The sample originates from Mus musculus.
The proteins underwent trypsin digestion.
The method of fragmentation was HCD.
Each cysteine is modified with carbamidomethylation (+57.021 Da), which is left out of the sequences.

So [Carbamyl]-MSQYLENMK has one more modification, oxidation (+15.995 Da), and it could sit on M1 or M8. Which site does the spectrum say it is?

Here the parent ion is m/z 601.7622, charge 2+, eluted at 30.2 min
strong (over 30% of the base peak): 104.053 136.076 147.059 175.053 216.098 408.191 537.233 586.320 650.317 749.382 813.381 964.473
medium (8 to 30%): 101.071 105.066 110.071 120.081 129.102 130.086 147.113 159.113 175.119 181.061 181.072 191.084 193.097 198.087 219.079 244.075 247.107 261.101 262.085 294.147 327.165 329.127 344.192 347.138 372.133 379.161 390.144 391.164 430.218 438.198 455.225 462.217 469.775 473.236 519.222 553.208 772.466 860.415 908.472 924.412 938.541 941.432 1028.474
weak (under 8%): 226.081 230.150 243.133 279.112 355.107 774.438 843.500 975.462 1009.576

The position is M8, as in [Carbamyl]-MSQYLENM[Oxidation]K. Take b1 at 175.053, y5 at 650.317 and y6 at 813.381: this evidence fits M8 and not M1.

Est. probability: 90%
Marked peaks:
101.07: Imm-Q
104.05: Imm-M
129.10: y1-H2O
130.09: y1-NH3
136.08: Imm-Y
147.06: a1
147.11: y1
175.05: b1
198.09: internal SQ-H2O
216.10: internal SQ
230.15: y2-CH4SO
243.13: internal LE
244.08: b2-H2O
262.09: b2
294.15: y2
344.19: y3-CH4SO
372.13: b3-H2O
379.16: internal SQY
390.14: b3
391.16: y3-NH3
408.19: y3
462.22: y7-H2O++
473.24: y4-CH4SO
519.22: y4-H2O
537.23: y4
553.21: b4
586.32: y5-CH4SO
650.32: y5
749.38: y6-CH4SO
813.38: y6
924.41: y7-NH3
941.43: y7
964.47: y8-CH4SO
1028.47: y8